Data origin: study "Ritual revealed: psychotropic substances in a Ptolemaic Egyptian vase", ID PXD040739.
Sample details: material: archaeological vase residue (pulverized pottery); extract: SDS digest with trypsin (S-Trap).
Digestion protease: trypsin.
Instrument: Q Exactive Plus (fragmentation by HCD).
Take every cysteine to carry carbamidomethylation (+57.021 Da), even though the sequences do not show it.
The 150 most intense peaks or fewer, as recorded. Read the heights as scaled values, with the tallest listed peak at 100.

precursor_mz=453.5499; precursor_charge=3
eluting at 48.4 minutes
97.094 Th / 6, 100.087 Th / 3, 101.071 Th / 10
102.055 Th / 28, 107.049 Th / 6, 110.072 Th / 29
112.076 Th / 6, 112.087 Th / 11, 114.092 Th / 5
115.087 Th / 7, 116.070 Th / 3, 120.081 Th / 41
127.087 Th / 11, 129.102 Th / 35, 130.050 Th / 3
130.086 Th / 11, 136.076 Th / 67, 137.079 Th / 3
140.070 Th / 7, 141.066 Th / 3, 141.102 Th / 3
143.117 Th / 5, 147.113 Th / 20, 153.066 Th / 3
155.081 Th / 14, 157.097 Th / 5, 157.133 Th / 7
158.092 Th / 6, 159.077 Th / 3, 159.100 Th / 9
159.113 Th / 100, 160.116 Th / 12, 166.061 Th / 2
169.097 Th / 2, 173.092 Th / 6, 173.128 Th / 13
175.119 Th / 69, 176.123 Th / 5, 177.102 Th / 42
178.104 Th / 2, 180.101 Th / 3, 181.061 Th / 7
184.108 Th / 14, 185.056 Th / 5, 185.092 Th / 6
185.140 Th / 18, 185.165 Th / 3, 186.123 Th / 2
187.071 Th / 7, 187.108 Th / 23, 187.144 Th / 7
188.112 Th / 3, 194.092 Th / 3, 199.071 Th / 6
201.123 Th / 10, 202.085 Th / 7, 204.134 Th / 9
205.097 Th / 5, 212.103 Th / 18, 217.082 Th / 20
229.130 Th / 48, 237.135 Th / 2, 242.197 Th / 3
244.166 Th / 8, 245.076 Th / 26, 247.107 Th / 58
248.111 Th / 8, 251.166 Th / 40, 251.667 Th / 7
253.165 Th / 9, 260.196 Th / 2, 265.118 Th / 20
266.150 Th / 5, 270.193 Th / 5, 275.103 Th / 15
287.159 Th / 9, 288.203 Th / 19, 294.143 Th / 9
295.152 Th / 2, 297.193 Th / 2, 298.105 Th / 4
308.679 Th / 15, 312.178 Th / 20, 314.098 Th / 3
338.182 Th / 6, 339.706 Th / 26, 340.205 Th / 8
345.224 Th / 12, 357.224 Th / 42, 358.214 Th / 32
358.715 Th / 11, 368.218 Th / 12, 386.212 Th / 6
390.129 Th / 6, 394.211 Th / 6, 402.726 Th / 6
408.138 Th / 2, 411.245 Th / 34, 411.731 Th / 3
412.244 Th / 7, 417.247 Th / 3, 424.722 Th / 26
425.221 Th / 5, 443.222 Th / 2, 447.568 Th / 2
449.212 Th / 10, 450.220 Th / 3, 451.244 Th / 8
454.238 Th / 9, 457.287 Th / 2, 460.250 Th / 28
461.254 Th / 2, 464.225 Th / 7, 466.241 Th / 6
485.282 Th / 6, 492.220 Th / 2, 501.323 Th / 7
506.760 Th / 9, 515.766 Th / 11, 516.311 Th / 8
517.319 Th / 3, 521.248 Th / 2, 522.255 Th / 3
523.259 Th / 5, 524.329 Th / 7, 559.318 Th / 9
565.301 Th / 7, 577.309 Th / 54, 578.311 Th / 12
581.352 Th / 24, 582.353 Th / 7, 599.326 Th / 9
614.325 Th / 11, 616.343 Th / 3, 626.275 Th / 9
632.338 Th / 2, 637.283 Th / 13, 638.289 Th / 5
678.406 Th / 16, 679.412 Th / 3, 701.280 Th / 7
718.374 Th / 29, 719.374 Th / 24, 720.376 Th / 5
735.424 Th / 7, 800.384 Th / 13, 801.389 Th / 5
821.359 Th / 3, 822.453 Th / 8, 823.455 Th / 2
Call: EYDESGPGIVHR
Chance of being right: 99%
Monoisotopic mass: 1357.6262 Da
Mass error: +1.2 ppm
Observed mass: 1357.628 Da
Cleavage: one end was not made by the enzyme
Stretches of unproven order: E1-D3
Annotated peaks: 175.12 = y_1+ | 136.08 = imm. Y | 411.25 = y_3+ | 110.07 = imm. H | 102.06 = a_1+ | 339.71 = y_6++ | 581.35 = y_5+ | 312.18 = y_2+ | 265.12 = a_2+ | 212.10 = int(GPG) | 678.41 = y_6+ | 275.10 = b_2-H2O+ | 368.22 = y_7++ | 112.09 = imm. R-NH3 | 822.45 = y_8+ | 340.21 = y_6++ M+1 | 582.35 = y_5+ M+1 | 735.42 = y_7+ | 524.33 = y_4+ | 402.73 = y_8-H2O++ | 158.09 = y_1-NH3+ | 390.13 = b_3-H2O+ | 176.12 = y_1+ M+1 | 679.41 = y_6+ M+1 | 137.08 = imm. Y M+1 | 411.73 = y_8++ | 823.46 = y_8+ M+1 | 408.14 = b_3+ | 295.15 = y_2-NH3+